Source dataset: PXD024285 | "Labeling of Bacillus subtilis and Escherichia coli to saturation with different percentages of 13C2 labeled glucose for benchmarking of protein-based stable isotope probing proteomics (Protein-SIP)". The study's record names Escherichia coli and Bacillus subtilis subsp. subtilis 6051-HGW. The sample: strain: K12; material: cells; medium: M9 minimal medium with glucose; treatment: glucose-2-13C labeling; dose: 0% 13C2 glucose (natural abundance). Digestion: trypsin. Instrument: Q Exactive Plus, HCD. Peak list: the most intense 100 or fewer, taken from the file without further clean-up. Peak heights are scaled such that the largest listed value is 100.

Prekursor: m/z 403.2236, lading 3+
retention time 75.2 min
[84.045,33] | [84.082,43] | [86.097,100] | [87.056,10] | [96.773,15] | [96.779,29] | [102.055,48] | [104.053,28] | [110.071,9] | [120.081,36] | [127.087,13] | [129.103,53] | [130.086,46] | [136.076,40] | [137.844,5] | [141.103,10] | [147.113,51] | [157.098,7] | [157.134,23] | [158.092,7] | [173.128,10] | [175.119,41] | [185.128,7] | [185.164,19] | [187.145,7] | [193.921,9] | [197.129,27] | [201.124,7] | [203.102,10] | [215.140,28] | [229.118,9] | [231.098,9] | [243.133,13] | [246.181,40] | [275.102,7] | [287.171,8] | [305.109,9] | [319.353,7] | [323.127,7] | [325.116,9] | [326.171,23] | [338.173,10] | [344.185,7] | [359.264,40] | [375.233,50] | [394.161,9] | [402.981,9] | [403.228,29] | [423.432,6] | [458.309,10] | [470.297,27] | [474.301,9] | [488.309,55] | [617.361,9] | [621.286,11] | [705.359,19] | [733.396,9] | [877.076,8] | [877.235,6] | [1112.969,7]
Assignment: ITEYNVELVK
Assignment confidence: 99%
Mods: none
Theoretical neutral mass: 1206.6496 Da
Mass error: -0.5 ppm
From protein: 2-isopropylmalate synthase (leuA, P09151)
Residues: 439-448
Residues whose order the peaks leave open: I1-T2, Y4-N5
Fragment annotation: 86.097 L/I immonium, 488.309 y4, 129.103 y1-18, 147.113 y1, 102.055 E immonium, 130.086 y1-17, 84.082 K-17 immonium, 359.264 y3, 246.181 y2, 136.076 Y immonium, 84.045 E-18 immonium, 215.140 b2, 470.297 y4-18, 197.129 b2-18, 326.171 b3-18, 243.133 EL internal, 621.286 b5, 203.102 TE-28 internal, 87.056 N immonium, 229.118 VE internal, 231.098 TE internal, 394.161 TEY internal, 201.124 VE-28 internal, 344.185 b3, 187.145 a2